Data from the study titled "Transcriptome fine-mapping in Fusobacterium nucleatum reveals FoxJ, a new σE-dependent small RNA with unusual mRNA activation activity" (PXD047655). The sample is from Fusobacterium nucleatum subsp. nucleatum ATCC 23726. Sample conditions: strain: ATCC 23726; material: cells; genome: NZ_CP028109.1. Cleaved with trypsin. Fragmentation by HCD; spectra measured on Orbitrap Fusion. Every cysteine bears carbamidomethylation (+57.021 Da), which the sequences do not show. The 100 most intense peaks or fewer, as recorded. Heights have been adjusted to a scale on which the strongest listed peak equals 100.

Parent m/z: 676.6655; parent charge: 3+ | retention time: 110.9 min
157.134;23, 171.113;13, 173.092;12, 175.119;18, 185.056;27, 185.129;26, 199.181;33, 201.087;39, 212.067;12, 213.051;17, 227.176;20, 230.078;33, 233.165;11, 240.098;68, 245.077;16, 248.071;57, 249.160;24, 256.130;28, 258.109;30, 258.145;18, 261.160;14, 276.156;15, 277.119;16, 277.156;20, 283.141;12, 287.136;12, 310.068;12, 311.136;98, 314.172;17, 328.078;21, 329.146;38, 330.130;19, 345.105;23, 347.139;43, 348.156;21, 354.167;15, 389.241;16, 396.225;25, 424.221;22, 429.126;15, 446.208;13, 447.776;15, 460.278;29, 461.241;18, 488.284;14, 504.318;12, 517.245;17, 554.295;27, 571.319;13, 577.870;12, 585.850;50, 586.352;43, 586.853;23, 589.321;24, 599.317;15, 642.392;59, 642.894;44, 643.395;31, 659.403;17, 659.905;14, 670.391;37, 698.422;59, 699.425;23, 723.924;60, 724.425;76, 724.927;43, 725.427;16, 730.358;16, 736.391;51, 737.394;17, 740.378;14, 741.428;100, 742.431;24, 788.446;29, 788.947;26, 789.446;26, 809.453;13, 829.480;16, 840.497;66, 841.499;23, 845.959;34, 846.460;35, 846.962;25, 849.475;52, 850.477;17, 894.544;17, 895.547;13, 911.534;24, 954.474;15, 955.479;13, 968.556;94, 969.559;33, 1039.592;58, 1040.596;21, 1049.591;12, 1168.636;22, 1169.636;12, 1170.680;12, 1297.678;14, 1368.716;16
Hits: {"SCVVGQTSCSIIFEALEK": "90%"}
PTMs: only the fixed ones
Formula: C86H142N22O30S2
Theoretical neutral mass: 2026.9704 Da
Matched intensity: 13%
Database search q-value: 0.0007
Protein match: Transcriptional regulator, Rrf2 family (HMPREF0397_0942, D5RCK7)
Residues: 93-110
Precursor neutral mass: 2026.975 Da
Residues the ladder does not order: S1-C2, G5-C9, S10-I11, E17-K18
Interpreted peaks: b2 248.071 | y2-H2O 258.145 | y2 276.156 | b3 347.139 | y3 389.241 | b4 446.208 | y4 460.278 | y5 589.321 | y6 736.391 | y6 isotope 737.394 | y7 849.475 | y7 isotope 850.477 | y9 1049.591